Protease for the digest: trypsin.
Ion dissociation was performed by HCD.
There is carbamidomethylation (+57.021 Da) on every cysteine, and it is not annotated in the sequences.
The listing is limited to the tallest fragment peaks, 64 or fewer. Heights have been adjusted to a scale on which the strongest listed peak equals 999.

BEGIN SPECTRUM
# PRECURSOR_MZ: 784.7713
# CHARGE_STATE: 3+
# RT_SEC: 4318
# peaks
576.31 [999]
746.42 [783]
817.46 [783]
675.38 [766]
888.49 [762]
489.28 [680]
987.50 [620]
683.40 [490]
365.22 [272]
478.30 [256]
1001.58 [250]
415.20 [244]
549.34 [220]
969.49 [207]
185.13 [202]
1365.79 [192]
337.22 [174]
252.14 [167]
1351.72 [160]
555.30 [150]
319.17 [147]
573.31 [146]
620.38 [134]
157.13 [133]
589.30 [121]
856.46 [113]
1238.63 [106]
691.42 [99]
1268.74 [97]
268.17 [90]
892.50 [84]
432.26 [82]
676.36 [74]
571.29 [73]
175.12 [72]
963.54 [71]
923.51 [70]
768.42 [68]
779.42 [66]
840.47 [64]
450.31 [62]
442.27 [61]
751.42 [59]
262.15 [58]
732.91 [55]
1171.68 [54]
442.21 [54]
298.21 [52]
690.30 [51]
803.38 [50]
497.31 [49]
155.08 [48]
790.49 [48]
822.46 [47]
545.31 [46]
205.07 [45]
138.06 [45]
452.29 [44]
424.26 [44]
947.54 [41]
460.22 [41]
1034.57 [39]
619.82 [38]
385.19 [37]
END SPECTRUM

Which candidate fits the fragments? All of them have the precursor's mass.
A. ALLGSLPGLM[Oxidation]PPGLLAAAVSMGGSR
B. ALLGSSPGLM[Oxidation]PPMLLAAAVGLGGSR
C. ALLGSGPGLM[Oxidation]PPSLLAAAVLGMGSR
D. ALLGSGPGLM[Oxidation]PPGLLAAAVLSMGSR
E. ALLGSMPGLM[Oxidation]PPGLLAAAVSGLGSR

E

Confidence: strong
Not ruled out: ALLGSM[Oxidation]PGLMPPGLLAAAVSGLGSR (very weak)
Fragment assignments (first sequence): 155.08: internal PG, 157.13: a2, 175.12: y1, 185.13: b2, 252.14: internal PPG, 262.15: y2, 268.17: internal PGL, 298.21: b3, 319.17: y3, 337.22: b4-H2O, 365.22: internal PPGL, 415.20: internal PGLM[Oxidation], 424.26: b5-H2O, 432.26: y4, 442.27: b5, 452.29: internal PGLLA, 478.30: internal PPGLL, 489.28: y5, 545.31: a6, 549.34: internal PPGLLA, 555.30: b6-H2O, 573.31: b6, 576.31: y6, 675.38: y7, 683.40: y15(2+), 746.42: y8, 817.46: y9, 822.46: b9-H2O, 840.47: b9, 888.49: y10, 923.51: b10-CH4SO, 969.49: b10-H2O, 987.50: b10, 1001.58: y11, 1171.68: y13, 1238.63: b13, 1268.74: y14, 1351.72: b14, 1365.79: y15